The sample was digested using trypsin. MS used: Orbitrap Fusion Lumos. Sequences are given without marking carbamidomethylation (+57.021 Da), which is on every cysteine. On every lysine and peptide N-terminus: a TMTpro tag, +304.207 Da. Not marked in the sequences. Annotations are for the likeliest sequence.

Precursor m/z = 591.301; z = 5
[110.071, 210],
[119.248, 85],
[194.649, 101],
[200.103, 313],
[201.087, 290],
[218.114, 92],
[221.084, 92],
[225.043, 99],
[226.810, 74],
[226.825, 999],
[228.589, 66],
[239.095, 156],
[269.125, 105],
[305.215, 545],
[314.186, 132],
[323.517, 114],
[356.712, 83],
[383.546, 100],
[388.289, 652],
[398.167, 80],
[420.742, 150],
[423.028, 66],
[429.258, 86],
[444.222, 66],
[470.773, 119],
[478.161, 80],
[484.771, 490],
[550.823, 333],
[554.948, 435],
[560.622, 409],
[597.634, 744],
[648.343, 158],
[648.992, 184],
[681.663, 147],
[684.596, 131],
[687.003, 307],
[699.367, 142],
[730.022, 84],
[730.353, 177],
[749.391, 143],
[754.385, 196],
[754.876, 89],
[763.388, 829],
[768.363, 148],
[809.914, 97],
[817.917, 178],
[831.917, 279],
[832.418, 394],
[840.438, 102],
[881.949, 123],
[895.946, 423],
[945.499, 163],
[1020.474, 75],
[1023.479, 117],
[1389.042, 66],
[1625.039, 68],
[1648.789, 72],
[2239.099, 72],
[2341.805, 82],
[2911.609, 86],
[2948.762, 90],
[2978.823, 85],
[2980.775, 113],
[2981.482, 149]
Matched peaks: 218.114: y2 +QA; 356.712: b3^2 +RHN; 420.742: b4^2 +Q; 484.771: b5^2 +Q; 323.517: b5^3; 648.343: b8^2 +PTE; 763.388: b10^2 +TE; 831.917: b11^2 +H; 554.948: b11^3; 895.946: b12^2 +Q; 597.634: b12^3; 648.992: b14^3 +PG; 687.003: b15^3 +N; 730.022: b16^3 +E; 768.363: b17^3 +D; 200.103: y2-H2O; 201.087: y2-NH3; 754.385: b10-H2O^2; 754.876: b10-NH3^2; 269.125: internal-PGN; 398.167: internal-PGNE; 945.499: internal-PGNEDK; 110.071: immonium H; 305.215: whole tag; 730.353: b16^3 M+1; 832.418: b11^2 M+1
Top hit: RHNQQPTETEHQPGNEDKQA
Confidence: 0.99
Chemical formula: C110[13C]14H196N36[15N]4O43
Calculated monoisotopic mass: 2951.4731 Da
Explained intensity: 55%
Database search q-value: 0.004
Observed mass: 2951.469 Da